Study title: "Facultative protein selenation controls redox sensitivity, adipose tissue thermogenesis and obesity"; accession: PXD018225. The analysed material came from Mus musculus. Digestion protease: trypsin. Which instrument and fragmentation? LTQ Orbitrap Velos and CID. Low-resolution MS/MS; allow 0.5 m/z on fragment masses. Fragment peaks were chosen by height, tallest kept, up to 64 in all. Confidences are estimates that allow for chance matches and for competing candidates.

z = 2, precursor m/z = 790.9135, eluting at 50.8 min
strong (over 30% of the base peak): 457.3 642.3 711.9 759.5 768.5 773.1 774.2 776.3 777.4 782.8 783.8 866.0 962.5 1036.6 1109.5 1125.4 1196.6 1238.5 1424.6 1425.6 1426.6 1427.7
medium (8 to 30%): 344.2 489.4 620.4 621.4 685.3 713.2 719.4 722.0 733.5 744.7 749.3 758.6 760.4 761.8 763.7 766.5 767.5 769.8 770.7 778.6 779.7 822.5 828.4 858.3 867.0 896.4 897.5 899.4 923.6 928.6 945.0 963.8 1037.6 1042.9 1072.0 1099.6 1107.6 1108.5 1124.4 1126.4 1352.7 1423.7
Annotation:
y5: 685.3
b1: 344.2
b3: 620.4
b5: 896.4
b4-NH3: 766.5
y4 or b2: 457.3
b6-NH3 or y8-NH3: 1107.6
y8 or b6: 1124.4
prec-NH3^2+: 782.8
Candidate: [TMT6plex]-NIYYLC[Nethylmaleimide]APNR
P(correct): 0.90
Modifications: a TMT 6/10/11-plex tag on the N-terminus and N-ethylmaleimide on C6
Molecular formula: C69[13C]4H110N17[15N]O19S
Precursor mass error: +6.6 ppm
Cleavages seen: 3 of 9
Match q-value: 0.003
From protein: Heat shock protein 75 kDa, mitochondrial (Trap1, Q9CQN1)
Observed mass: 1579.812 Da
Stretches of unproven order: I2-Y3, Y4-L5, C6-R10